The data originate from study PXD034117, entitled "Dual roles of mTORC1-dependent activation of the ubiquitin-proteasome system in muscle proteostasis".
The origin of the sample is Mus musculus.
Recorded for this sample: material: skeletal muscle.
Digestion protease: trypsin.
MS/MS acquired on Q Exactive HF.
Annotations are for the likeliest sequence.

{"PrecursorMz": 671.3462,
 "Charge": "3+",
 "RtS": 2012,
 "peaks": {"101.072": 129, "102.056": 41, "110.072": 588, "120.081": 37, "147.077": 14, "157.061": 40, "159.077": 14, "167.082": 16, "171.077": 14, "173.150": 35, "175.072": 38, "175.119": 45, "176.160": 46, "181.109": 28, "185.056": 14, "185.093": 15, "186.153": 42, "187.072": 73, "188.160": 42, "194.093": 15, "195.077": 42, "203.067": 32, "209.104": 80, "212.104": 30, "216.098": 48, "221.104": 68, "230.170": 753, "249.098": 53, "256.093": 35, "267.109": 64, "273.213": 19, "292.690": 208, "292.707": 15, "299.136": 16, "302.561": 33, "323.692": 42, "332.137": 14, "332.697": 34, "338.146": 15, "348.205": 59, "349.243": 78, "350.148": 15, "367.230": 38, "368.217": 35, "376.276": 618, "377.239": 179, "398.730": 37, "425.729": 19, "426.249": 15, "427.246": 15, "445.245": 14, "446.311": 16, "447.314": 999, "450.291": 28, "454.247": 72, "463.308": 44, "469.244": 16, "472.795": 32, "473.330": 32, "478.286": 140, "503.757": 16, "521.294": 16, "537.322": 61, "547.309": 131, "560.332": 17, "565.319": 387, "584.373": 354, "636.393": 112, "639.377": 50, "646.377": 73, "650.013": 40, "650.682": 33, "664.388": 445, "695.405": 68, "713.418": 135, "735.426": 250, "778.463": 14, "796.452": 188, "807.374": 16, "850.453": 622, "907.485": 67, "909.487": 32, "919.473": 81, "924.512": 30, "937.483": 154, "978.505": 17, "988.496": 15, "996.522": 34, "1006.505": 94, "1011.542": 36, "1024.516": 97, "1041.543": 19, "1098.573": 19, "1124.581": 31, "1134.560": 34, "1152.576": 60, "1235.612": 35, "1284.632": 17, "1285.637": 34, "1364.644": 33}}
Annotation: 101.07 imm Q | 102.06 imm E | 110.07 imm H | 120.08 imm F | 147.08 int SS-CO | 157.06 int SS-H2O | 159.08 int AD-CO | 175.07 int SS | 181.11 int HA-CO | 185.06 int DS-H2O | 187.07 int AD | 203.07 int DS | 209.10 int HA | 216.10 int SQ | 230.17 whole tag | 249.10 int EH-H2O | 267.11 int EH | 292.69 y3 2+ | 338.15 int EHA | 348.21 y4-H2O 2+ | 349.24 a1 | 376.28 y1 | 377.24 b1 | 447.31 y2 | 450.29 a2 | 478.29 b2 | 537.32 a3 | 547.31 b3-H2O | 565.32 b3 | 584.37 y3 | 636.39 a4 | 646.38 b4-H2O | 650.01 prec-CH4SO 3+ | 664.39 b4 | 695.41 y4-H2O | 713.42 y4 | 735.43 b5 | 796.45 y5-CH4SO | 850.45 b6 | 909.49 a7 | 919.47 b7-H2O | 924.51 y6-CH4SO | 937.48 b7 | 996.52 a8 | 1006.51 b8-H2O | 1011.54 y7-CH4SO | 1024.52 b8 | 1098.57 y8-CH4SO | 1124.58 a9 | 1134.56 b9-H2O | 1152.58 b9 | 1235.61 b10-CH4SO | 1284.63 y10-CH4SO
Peptide candidates:
  (+229.16)-FTSVADSSQM(+15.99)EHAK(+229.16)	99%
PTMs: a TMT 6/10/11-plex tag on the N-terminus, oxidation on M10 and a TMT 6/10/11-plex tag on K14
Monoisotopic mass: 2011.0086 Da
Share of listed intensity explained: 85%
Bonds covered: 13 of 13
Source protein: Nebulin-related-anchoring protein (Nrap, Q80XB4)
Position in protein: 724-737
Protein's organism: Mus musculus
Precursor neutral mass: 2011.017 Da
Order not shown by the fragments: none